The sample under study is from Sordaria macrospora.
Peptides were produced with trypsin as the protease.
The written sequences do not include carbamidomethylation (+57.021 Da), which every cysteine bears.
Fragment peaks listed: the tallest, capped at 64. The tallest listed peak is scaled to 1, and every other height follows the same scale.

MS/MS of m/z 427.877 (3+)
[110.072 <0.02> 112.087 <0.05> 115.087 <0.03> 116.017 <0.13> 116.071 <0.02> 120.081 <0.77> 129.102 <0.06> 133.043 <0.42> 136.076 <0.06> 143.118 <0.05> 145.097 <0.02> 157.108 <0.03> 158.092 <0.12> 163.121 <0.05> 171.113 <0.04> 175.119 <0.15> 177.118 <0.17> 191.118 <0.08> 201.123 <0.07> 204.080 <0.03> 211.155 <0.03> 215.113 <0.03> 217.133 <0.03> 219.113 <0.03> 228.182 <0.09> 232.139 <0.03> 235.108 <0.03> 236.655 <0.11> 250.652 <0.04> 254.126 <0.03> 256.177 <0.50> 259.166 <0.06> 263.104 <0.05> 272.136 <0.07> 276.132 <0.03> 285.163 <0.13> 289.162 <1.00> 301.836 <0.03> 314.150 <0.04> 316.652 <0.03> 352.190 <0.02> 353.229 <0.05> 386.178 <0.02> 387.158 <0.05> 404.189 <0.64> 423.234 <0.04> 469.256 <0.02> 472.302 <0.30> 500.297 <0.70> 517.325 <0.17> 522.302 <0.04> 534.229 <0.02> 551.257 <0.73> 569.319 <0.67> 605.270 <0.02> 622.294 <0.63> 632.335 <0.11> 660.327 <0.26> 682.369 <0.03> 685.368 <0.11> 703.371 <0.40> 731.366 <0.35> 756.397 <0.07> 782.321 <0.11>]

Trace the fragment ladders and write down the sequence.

Precursor at m/z 427.877 and 3+, hence neutral mass 1280.609 Da.

We read the y series from the C-terminus, starting from water plus a proton (19.018):
y1 175.119: +156.101 = R
y2 232.139: +57.020 = G
y3 289.162: +57.023 = G
y4 404.189: +115.027 = perhaps D
y5 551.257: +147.068 = F
y6 622.294: +71.037 = A
y7 782.321: +160.027 = C(+57.02)
From the last y ion up to MH+: 499.30 = a gap, left open

b series (read from the N-terminus; start 1.007, a proton):
b2 256.177: +255.170 = a gap that may be R + V (this step gives no order)
b3 353.229: +97.052 = P
b4 500.297: +147.068 = F
b5 660.327: +160.030 = C(+57.02)
b6 731.366: +71.039 = A

These singly charged ions give only part of the sequence: <255.170>PFCAF<115.027>GGR.

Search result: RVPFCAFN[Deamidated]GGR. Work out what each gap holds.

255.170 Da is RV, whose residues add up to 255.170.
115.027 Da is N[Deamidated], whose residues add up to 115.027.
Its calculated mass is 1280.608 Da, and the precursor gives 1280.609.

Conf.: 99%
Annotation: 112.09: imm(R-NH3), 120.08: imm(F), 133.04: imm(C(cam)), 157.11: y1-H2O, 158.09: y1-NH3, 175.12: y1, 177.12: b3++, 191.12: int(AF-CO), 215.11: y2-NH3, 219.11: int(AF), 228.18: a2, 232.14: y2, 235.11: int(FN[Deamidated]-CO), 250.65: b4++, 256.18: b2, 263.10: int(FN[Deamidated]), 272.14: y3-NH3, 276.13: y5++, 289.16: y3, 353.23: b3, 386.18: y4-H2O, 387.16: y4-NH3, 404.19: y4, 472.30: a4, 500.30: b4, 534.23: y5-NH3, 551.26: y5, 605.27: y6-NH3, 622.29: y6, 632.34: a5, 660.33: b5, 703.37: a6, 731.37: b6, 782.32: y7